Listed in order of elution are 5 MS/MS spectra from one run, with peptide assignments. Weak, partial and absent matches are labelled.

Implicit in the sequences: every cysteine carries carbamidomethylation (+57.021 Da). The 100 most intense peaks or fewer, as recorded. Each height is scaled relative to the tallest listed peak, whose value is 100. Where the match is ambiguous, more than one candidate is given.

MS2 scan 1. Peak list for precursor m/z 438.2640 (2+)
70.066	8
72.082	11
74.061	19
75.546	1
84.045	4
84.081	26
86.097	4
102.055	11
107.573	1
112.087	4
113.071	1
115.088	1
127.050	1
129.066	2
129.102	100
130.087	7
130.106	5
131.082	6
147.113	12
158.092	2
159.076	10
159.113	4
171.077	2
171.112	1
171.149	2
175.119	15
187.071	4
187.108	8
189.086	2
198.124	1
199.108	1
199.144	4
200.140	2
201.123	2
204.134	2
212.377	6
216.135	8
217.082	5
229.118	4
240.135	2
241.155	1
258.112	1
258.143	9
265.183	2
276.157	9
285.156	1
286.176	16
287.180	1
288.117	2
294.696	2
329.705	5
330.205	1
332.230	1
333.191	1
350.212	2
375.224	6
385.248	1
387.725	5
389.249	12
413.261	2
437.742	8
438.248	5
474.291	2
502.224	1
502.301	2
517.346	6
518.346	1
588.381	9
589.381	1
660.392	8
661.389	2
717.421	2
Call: SKSVVVEK (confidence 85%)
Modified residues: none | Mass error: +1.2 ppm
What each peak is:
ion	m/z
imm(V)	72.082
imm(E-H2O)	84.045
imm(K-NH3)	84.081
imm(E)	102.055
y1-H2O	129.102
y1-NH3	130.087
y1-H2O isotope	130.106
y1	147.113
b2-H2O	198.124
b2-NH3	199.108
b2	216.135
y2-H2O	258.143
y2	276.157
b3-H2O	285.156
y3	375.224
y4	474.291
y6	660.392

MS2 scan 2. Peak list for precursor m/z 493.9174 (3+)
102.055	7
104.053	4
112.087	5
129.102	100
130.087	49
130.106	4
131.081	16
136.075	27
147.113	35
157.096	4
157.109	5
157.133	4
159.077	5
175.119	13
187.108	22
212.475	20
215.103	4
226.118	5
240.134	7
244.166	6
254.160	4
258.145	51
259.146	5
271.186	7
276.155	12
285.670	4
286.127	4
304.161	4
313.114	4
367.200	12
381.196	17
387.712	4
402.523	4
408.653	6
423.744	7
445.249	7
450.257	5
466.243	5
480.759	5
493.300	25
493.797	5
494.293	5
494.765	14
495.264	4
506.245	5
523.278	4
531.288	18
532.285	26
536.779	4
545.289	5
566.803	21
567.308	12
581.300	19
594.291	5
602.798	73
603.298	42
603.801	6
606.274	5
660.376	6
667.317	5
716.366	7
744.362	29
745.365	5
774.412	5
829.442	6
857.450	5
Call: RRPGMYIGGTDEK (confidence 98%)
Modified residues: none | Mass error: +0.3 ppm
What each peak is:
ion	m/z
imm(E)	102.055
imm(M)	104.053
imm(R-NH3)	112.087
y1-H2O	129.102
y1-NH3	130.087
y1-H2O isotope	130.106
GT-CO internal	131.081
imm(Y)	136.075
y1	147.113
b2++	157.109
GT internal	159.077
RP internal	254.160
y2-H2O	258.145
y2-H2O isotope	259.146
y2	276.155
b6++	381.196
b4-NH3	450.257
b8++	466.243
b10-NH3++	536.779
b10++	545.289
b5-NH3	581.300
b11-NH3++	594.291
b11++	602.798
b11++ isotope	603.298
b11++ 2nd isotope	603.801
y6	606.274
b12++	667.317
b6-NH3	744.362
b6-NH3 isotope	745.365
b7-NH3	857.450

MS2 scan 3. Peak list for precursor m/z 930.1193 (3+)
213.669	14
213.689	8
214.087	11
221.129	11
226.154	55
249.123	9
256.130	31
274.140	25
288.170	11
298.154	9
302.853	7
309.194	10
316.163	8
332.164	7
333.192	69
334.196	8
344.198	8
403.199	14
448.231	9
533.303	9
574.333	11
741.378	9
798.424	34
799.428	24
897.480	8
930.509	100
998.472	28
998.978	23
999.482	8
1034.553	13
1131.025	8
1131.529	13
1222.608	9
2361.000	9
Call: TATFMPKPVYGDNGSGMHVHQSIWK (confidence 90%)
Modified residues: none | Mass error: +3.6 ppm
What each peak is:
ion	m/z
TF-CO internal	221.129
PK internal	226.154
TF internal	249.123
b3-H2O	256.130
b3	274.140
y2-NH3	316.163
y2	333.192
y2 isotope	334.196
b4-H2O	403.199
y4	533.303
y6	798.424
y6 isotope	799.428
y7	897.480
y8	1034.553
y10	1222.608

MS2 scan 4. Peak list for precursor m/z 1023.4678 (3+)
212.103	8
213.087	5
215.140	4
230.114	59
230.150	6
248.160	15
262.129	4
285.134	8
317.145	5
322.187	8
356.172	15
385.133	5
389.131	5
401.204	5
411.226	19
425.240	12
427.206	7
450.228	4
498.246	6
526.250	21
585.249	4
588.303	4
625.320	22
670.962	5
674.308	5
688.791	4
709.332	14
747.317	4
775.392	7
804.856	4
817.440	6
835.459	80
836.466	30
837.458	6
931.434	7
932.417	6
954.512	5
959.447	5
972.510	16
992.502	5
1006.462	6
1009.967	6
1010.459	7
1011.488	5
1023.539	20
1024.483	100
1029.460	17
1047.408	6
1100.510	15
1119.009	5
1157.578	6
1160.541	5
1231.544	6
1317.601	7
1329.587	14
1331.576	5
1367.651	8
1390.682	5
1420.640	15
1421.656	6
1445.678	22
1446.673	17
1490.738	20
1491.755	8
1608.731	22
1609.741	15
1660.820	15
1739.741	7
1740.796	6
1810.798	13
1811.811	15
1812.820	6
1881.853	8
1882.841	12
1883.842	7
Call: no peptide assigned

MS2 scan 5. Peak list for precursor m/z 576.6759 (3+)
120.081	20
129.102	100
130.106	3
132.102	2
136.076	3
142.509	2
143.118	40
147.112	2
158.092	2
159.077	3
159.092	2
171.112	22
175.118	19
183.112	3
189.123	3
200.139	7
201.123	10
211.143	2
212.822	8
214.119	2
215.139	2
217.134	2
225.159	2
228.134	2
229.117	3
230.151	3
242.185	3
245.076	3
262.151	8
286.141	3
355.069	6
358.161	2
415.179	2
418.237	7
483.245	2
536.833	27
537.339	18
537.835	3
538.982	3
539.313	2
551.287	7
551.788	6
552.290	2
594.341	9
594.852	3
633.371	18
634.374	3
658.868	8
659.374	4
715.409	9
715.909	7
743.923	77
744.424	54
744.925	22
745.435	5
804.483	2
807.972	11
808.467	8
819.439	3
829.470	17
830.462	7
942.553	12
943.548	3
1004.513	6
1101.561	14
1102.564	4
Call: IKGLEDLLGRPLFTR (confidence 98%)
Modified residues: none | Mass error: -2.0 ppm
What each peak is:
ion	m/z
imm(F)	120.081
GL-CO internal	143.118
y1-NH3	158.092
GL internal	171.112
y1	175.118
DL-CO internal	201.123
PL internal	211.143
b2-NH3	225.159
DL internal	229.117
b2	242.185
ED internal	245.076
LED internal	358.161
GLED internal	415.179
y9++	536.833
y9++ isotope	537.339
y14+++	538.982
y14+++ isotope	539.313
y10++	594.341
y5	633.371
y5 isotope	634.374
y11++	658.868
y11++ isotope	659.374
y12++	715.409
y12++ isotope	715.909
y13++	743.923
y13++ isotope	744.424
y13++ 2nd isotope	744.925
y14++	807.972
y14++ isotope	808.467
y7-NH3	829.470
y8-NH3	942.553
y8-NH3 isotope	943.548

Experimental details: Material from Hyphomicrobium sp. MC8b was analysed. Differential label-free shotgun proteomics of the unsequenced dichloromethane-degrading bacterium Hyphomicrobium sp. MC8b grown with dichloromethane or methanol as sole carbon source (five biological replicates each in the study), searched against a pan-proteome database of 13 Hyphomicrobium genomes. The aim was to identify proteins needed for dichloromethane degradation, notably the DcmA dehalogenase. Conditions of this sample: strain: MC8b; material: cells; medium: mineral minimal medium; time: exponential phase; genome: PRJEB40967. Proteolysis: trypsin. Mass spectrometer used: Q Exactive HF.